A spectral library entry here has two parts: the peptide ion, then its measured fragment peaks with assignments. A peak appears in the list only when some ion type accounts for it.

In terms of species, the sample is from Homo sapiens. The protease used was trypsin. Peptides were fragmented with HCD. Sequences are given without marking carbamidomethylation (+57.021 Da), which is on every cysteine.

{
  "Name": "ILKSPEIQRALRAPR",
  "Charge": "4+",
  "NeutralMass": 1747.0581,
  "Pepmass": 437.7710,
  "mz": [101.071, 175.118, 199.180, 360.893, 465.270, 507.968, 545.662, 645.374, 653.886, 688.890, 697.405],
  "intensity": [16, 31, 45, 12, 70, 100, 49, 20, 44, 22, 40],
  "assignment": ["immonium Q", "y1", "a2", "y9+++", "y12+++", "y13+++", "y14+++", "y11-NH3++", "y11++", "y12-NH3++", "y12++"]
}
Confidence in the match: almost certain, 99%

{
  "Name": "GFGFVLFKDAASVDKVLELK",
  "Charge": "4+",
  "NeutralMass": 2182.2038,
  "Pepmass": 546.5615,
  "mz": [102.055, 120.081, 129.102, 130.086, 147.113, 177.102, 205.097, 260.197, 304.165, 592.352, 601.392, 644.362, 660.379, 708.408, 781.945, 838.492, 844.516, 888.019],
  "intensity": [4, 70, 24, 4, 13, 100, 36, 18, 14, 8, 6, 7, 31, 10, 18, 12, 11, 6],
  "assignment": ["immonium E", "immonium F", "y1-H2O", "y1-NH3", "y1", "a2", "b2", "y2", "internal GFV", "y16+++", "y5", "y12++", "y18+++", "y13++", "y14++", "y15++", "y7", "y16++"]
}
Confidence in the match: almost certain, 99%

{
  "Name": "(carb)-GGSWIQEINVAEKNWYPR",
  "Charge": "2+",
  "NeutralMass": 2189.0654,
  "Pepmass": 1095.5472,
  "mz": [159.092, 175.119, 217.093, 227.077, 242.150, 245.088, 256.108, 258.108, 272.172, 274.118, 371.192, 403.172, 413.156, 431.166, 435.234, 544.250, 621.314, 735.356, 801.351, 815.407, 863.451, 992.494, 1063.531, 1162.599, 1259.616, 1276.641, 1389.725, 1501.745, 1518.767, 1628.812, 1629.804, 1646.826, 1759.908],
  "intensity": [90, 10, 10, 12, 9, 40, 7, 14, 33, 9, 19, 27, 100, 59, 20, 33, 13, 22, 15, 8, 28, 19, 53, 21, 10, 68, 43, 8, 44, 6, 23, 53, 14],
  "assignment": ["immonium W", "y1", "a3", "b3-H2O", "internal IQ", "b3", "internal SW-H2O", "internal QE", "y2", "internal SW", "internal IQE", "a4", "b4-H2O", "b4", "y3", "b5", "y4", "y5", "b7", "y13-NH3++", "y6", "y7", "y8", "y9", "y10-NH3", "y10", "y11", "y12-NH3", "y12", "y13-H2O", "y13-NH3", "y13", "y14"]
}
Confidence in the match: almost certain, 99%